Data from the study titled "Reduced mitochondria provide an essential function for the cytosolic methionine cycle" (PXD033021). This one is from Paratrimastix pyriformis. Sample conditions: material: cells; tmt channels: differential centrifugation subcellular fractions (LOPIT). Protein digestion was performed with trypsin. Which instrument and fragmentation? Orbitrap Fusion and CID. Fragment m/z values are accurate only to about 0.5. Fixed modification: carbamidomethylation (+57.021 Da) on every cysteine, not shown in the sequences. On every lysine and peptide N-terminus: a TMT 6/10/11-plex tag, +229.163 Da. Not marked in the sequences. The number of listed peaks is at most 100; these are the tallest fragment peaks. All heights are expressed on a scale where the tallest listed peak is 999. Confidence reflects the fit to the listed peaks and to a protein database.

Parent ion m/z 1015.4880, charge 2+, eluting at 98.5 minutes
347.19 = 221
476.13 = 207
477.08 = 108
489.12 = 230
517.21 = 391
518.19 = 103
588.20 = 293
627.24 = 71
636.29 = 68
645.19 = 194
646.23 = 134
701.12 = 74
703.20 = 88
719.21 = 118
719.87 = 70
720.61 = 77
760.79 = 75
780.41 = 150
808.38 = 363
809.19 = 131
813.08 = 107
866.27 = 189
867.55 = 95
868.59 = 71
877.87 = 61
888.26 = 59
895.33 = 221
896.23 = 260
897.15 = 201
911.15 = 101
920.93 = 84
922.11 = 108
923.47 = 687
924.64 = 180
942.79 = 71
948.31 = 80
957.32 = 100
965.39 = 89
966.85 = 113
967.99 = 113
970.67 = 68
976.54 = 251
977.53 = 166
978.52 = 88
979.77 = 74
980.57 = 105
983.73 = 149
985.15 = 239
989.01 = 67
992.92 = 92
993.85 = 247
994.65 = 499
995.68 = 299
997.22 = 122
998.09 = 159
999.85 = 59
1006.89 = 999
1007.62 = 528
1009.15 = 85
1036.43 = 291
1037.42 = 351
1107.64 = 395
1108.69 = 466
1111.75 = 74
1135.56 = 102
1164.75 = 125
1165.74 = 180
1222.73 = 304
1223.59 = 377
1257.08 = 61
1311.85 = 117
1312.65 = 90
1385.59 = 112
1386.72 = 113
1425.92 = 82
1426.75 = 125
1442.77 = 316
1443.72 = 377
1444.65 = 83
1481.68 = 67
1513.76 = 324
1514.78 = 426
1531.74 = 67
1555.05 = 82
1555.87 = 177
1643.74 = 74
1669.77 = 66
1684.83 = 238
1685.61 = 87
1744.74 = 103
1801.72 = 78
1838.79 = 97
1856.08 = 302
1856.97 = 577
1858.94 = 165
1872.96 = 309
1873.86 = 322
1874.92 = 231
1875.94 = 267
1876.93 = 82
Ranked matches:
1. GTEAGYSVLGFNEEGDR [almost certain]
Chemical formula: C84[13C]4H133N22[15N]O32 | Theoretical neutral mass: 2028.9592 Da | Explained intensity: 45% | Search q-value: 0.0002 | Protein: Cilia- and flagella-associated protein 44 (PAPYR_294, A0ABQ8UVC0) | Protein positions: 1012-1028 | Order taken from the database: G1-E3, G15-D16
Peak labels:
| m/z | ion |
|---|---|
| 347.19 | y3+ |
| 476.13 | y4+ |
| 719.21 | y6+ |
| 866.27 | y7+ |
| 923.47 | y8+ |
| 1036.43 | y9+ |
| 1135.56 | y10+ |
| 1222.73 | y11+ |
| 1385.59 | y12+ |
| 1442.77 | y13+ |
| 1513.76 | y14+ |
| 517.21 | b3+ |
| 645.19 | b5+ |
| 808.38 | b6+ |
| 895.33 | b7+ |
| 994.65 | b8+ |
| 1107.64 | b9+ |
| 1164.75 | b10+ |
| 1311.85 | b11+ |
| 1425.92 | b12+ |
| 1856.08 | b16+ |
| 627.24 | b5-H2O+ |
| 976.54 | b8-H2O+ |
| 1838.79 | b16-NH3+ |
| 780.41 | a6+ |
| 867.55 | a7+ |
| 588.20 | b4+ or y5-NH3+ |
| 1006.89 | parent-H2O++ |
| 518.19 | b3+ isotope |
| 809.19 | b6+ isotope |
| 924.64 | y8+ isotope |
| 977.53 | b8-H2O+ isotope |
| 995.68 | b8+ isotope |
| 1386.72 | y12+ isotope |